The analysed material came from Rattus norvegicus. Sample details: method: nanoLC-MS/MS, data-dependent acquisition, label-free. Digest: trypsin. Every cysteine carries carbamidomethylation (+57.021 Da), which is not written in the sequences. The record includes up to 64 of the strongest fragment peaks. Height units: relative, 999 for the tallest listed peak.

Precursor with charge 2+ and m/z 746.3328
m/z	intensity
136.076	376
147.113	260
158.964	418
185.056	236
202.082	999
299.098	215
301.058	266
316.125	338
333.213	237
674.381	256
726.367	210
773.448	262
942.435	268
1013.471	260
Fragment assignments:
147.113: y1
333.213: y3
726.367: y6
942.435: y8
1013.471: y9
202.082: b2
316.125: b3
185.056: b2-NH3
299.098: b3-NH3
136.076: immonium Y
Peptide matches:
#1 SNNYATDYTESVK [99%]
Modifications: none | Chemical formula: C63H94N16O26 | Calculated mass: 1490.6525 Da | Stretches of unproven order: S1-N2, T6-D7, Y8-E10, S11-V12